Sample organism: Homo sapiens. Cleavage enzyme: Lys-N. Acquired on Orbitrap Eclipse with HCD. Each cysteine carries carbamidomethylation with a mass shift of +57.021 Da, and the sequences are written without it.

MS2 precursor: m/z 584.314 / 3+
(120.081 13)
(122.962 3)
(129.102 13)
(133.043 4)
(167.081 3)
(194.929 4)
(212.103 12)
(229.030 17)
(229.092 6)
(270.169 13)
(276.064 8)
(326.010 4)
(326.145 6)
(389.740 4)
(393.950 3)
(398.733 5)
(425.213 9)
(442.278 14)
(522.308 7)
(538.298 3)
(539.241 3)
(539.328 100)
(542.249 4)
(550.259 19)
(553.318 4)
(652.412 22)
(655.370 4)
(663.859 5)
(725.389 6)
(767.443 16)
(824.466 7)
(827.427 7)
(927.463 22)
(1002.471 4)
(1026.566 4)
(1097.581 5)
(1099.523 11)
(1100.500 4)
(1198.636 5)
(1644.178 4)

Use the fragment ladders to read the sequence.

With a charge of 3+, the precursor at m/z 584.314 amounts to 1749.920 Da as a neutral molecule.

y series from the C-terminal end, starting value H2O + H+ (19.018):
y ion 442.278: +423.260 = a stretch that the mass alone does not identify
y ion 539.328: +97.050 = P
y ion 652.412: +113.084 = L/I
y ion 767.443: +115.031 = D
y ion 927.463: +160.020 = C(+57.02)
y ion 1097.581: +170.118 = a gap that could be A + V, or G + L/I
y ion 1198.636: +101.055 = T
From the final y ion to the full peptide (MH+): 552.29 = a stretch that the mass alone does not identify

The b ions, taken from the N-terminus, build up from a proton (1.007):
b2 212.103: +211.096 = a gap that could be N + P
b3 326.145: +114.042 = N
b4 425.213: +99.068 = V
b5 553.318: +128.105 = K
b7 725.389: +172.071 = a gap that could be A + T
b8 824.466: +99.077 = V
b10 1099.523: +275.057 = a gap that could be C(+57.02) + D

b 725.389 plus y 1097.581 differs from the neutral mass plus two protons by 71.04 = A

So far the sequence reads [211.096]NVKTAVCDLP[423.260], with masses in place of the unread parts. Any L could be I.

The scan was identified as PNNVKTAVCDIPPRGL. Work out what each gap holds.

PN weighs 211.096, for the gap of 211.096.
PRGL weighs 423.259, for the gap of 423.260.
Its calculated mass is 1749.920 Da, and the precursor gives 1749.920.

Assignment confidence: 99%
Peak assignments:
* 539.328 = y5
* 652.412 = y6
* 927.463 = y8
* 550.259 = b10²⁺
* 767.443 = y7
* 442.278 = y4
* 270.169 = y5²⁺
* 212.103 = b2
* 1099.523 = b10
* 425.213 = b4
* 276.064 = internal CD
* 824.466 = b8
* 522.308 = y5-NH3
* 827.427 = y15²⁺
* 326.145 = b3
* 725.389 = b7
* 229.092 = internal NN
* 1097.581 = y10
* 663.859 = y12²⁺
* 1198.636 = y11
* 133.043 = imm. C(cam)
* 553.318 = b5